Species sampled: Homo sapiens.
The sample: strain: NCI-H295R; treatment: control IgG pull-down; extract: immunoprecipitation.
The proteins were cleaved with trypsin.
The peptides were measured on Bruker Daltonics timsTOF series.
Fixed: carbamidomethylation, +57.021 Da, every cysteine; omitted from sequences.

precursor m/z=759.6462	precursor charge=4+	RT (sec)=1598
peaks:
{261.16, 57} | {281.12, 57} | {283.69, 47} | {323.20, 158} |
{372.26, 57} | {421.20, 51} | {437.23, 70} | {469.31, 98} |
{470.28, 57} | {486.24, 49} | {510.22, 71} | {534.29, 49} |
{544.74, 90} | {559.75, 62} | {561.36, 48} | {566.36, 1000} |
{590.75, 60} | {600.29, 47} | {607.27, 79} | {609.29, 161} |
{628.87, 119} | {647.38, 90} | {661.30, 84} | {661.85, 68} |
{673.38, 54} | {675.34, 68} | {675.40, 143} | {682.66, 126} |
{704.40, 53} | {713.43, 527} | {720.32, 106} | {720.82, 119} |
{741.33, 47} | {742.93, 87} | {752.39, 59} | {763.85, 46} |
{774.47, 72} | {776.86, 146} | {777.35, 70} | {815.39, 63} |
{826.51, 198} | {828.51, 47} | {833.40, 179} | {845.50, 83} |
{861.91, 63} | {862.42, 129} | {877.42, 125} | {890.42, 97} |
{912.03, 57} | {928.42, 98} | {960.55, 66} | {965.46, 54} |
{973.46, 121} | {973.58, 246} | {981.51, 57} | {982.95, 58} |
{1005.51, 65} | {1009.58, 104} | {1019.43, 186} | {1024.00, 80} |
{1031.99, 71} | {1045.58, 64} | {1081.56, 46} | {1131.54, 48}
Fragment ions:
- y(3), 372.26
- y(4), 469.31
- y(5), 566.36
- y(5)^2, 283.69
- y(6), 713.43
- y(7), 826.51
- y(8), 973.58
- y(11)^2, 628.87
- y(17)^2, 912.03
- y(18)^2, 960.55
- b(6), 661.30
- b(9), 1019.43
- b(9)^2, 510.22
- b(11)^2, 607.27
- b(13)^2, 720.32
- b(14)^2, 776.86
- b(15)^2, 833.40
- b(16)^2, 861.91
- b(17)^2, 890.42
- b(20)^2, 1031.99
- b(7)-NH3, 741.33
- b(8)-H2O^2, 421.20
- b(19)-H2O^2, 973.46
- internal FI, 261.16
- internal PPK, 323.20
- internal FPPK, 470.28
- internal PPPEL, 534.29
- b(13)^2 iso1, 720.82
Rank 1: PSTCSKPTCPPPELLGGPSVFIFPPKPK - 99%
Modified residues: only the fixed ones | Explained intensity: 61% | Backbone bonds with an ion: 15 of 27 | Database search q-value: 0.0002 | Specificity: one end was not made by the enzyme | Residues whose order the peaks leave open: P1-K6, P7-C9, P12-E13, P18-V20, K26-K28